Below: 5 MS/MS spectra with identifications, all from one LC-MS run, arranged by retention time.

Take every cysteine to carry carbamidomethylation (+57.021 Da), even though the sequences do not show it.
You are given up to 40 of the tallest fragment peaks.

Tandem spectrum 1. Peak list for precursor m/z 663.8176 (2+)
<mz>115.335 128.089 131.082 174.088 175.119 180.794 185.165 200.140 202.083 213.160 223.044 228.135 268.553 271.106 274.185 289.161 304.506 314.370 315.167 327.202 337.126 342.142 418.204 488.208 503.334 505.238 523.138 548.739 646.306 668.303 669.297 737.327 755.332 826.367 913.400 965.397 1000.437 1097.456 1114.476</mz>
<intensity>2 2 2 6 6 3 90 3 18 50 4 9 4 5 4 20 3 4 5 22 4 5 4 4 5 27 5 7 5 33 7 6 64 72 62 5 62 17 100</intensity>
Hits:
  VLNSSASYSENR (high, 99%)
Modifications: none | Backbone bonds with an ion: 10 of 11
Marked peaks:
  174.09 NS-CO internal
  175.12 y1
  185.17 a2
  200.14 LN-CO internal
  202.08 NS internal
  213.16 b2
  228.14 LN internal
  289.16 y2
  315.17 LNS internal
  327.20 b3
  418.20 y3
  488.21 y4-NH3
  505.24 y4
  548.74 y10-H2O²⁺
  668.30 y5
  737.33 y6-H2O
  755.33 y6
  826.37 y7
  913.40 y8
  1000.44 y9
  1097.46 y10-NH3
  1114.48 y10

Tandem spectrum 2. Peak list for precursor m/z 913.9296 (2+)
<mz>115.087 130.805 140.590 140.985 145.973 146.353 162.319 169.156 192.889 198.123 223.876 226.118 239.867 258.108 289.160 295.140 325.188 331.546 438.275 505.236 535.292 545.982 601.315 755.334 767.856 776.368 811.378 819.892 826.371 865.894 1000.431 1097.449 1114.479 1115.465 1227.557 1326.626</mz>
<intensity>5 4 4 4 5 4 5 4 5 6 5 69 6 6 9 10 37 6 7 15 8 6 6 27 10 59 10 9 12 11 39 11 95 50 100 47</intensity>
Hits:
  TSSPQVLNSSASYSENR (high, 99%)
Modifications: none | Backbone bonds with an ion: 10 of 16
Marked peaks:
  198.12 PQ-CO internal
  226.12 PQ internal
  258.11 b3-H2O
  289.16 y2
  325.19 PQV internal
  505.24 y4
  755.33 y6
  767.86 y14-NH3²⁺
  776.37 y14²⁺
  811.38 y15-NH3²⁺
  819.89 y15²⁺
  826.37 y7
  1000.43 y9
  1097.45 y10-NH3
  1114.48 y10
  1227.56 y11
  1326.63 y12

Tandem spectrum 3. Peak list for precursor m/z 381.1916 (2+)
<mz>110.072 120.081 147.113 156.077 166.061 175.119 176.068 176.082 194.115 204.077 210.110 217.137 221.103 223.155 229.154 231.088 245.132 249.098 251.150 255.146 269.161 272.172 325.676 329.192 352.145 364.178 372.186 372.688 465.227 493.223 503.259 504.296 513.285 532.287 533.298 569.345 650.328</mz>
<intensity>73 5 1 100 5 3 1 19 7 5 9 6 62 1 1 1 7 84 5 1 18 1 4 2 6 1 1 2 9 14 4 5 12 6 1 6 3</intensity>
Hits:
  (-17.03)-QHMLIH (fairly high, 90%)
Modifications: cyclisation to pyroglutamate on the N-terminus | Backbone bonds with an ion: 4 of 5
Marked peaks:
  110.07 imm(H)
  156.08 y1
  217.14 ML-CO internal
  221.10 a2
  231.09 b2-H2O
  245.13 ML internal
  249.10 b2
  251.15 y2-H2O
  269.16 y2
  325.68 y5²⁺
  352.15 a3
  372.19 precursor-H2O²⁺
  465.23 a4
  493.22 b4
  513.29 y4

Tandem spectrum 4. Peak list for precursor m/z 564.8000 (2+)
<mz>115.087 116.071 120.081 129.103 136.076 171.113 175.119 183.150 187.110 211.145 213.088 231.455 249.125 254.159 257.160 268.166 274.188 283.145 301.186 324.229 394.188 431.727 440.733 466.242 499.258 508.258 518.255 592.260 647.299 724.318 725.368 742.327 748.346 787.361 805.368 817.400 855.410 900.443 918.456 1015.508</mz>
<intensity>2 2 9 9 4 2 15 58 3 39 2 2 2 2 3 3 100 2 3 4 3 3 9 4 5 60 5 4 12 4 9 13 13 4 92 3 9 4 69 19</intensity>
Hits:
  LPLGTEEDVR (high, 99%)
Modifications: none | Backbone bonds with an ion: 8 of 9
Marked peaks:
  171.11 LG internal
  175.12 y1
  183.15 a2
  211.15 b2
  257.16 y2-NH3
  268.17 PLG internal
  274.19 y2
  324.23 b3
  508.26 y9²⁺
  518.26 y4
  647.30 y5
  748.35 y6
  787.36 y7-H2O
  805.37 y7
  855.41 b8
  900.44 y8-H2O
  918.46 y8
  1015.51 y9

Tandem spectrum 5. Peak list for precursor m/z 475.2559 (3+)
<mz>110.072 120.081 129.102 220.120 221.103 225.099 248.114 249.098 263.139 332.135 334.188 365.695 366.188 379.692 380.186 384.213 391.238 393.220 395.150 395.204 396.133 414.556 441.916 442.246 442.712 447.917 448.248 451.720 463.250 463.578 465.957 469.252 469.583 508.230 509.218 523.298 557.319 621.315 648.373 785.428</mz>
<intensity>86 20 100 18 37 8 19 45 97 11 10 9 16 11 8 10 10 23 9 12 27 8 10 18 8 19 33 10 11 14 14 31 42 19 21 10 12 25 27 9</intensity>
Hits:
  QHM(+15.99)LIHSGIKPF (fairly high, 90%)
Modifications: oxidation on M3 | Backbone bonds with an ion: 4 of 11
Marked peaks:
  110.07 imm(H)
  120.08 imm(F)
  225.10 HS internal
  248.11 b2-H2O
  249.10 b2-NH3
  263.14 y2
  379.69 b6-H2O²⁺
  380.19 b6-NH3²⁺
  384.21 y7-H2O²⁺
  391.24 y3
  393.22 y7²⁺
  395.15 b3-H2O
  395.20 IHSG internal
  396.13 b3-NH3
  451.72 b8-H2O²⁺
  469.25 precursor-H2O³⁺
  469.58 precursor-NH3³⁺
  508.23 b4-H2O
  509.22 b4-NH3
  621.32 b5-H2O
  648.37 y6
  785.43 y7

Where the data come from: Species of origin: Homo sapiens. Ions fragmented via HCD.